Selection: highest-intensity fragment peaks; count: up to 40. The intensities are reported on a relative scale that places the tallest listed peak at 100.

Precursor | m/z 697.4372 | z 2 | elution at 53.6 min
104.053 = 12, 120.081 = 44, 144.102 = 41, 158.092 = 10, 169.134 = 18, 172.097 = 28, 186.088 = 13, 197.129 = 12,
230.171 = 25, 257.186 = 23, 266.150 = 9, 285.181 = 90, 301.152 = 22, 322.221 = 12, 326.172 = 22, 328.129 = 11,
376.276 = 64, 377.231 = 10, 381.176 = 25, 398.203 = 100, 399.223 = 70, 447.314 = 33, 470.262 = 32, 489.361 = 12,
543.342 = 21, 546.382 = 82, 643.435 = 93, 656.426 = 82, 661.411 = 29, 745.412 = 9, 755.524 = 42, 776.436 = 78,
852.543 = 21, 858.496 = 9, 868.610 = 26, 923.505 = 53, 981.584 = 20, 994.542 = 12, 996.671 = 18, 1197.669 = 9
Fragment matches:
- 301.152: y3 +PAN
- 398.203: y4 +P
- 755.524: b5
- 868.610: b6 +L
- 996.671: b7 +Q
- 186.088: y2-H2O
- 381.176: y4-NH3
- 230.171: cleaved tag
Proposed sequence: [+229.1629]-SLLLVLQPPAN 0.90
PTMs: a TMT 6/10/11-plex tag on the N-terminus
Formula: C62[13C]4H113N14[15N]O17
Precursor mass error: +3.9 ppm
Intensity explained: 20%
Cleavages seen: 4 of 10
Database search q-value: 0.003
Protein match: Alpha-mannosidase 2C1 (Man2c1, P21139)
Location: 1030-1040
Observed mass: 1392.860 Da

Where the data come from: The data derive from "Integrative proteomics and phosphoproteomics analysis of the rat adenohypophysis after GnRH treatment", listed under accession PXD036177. Sample: Rattus norvegicus. Recorded for this sample: material: adenohypophysis; multiplexed conditions: negative control and GnRH (gonadorelin) treated. The proteins underwent trypsin digestion. Fragmentation by HCD; spectra measured on Q Exactive HF.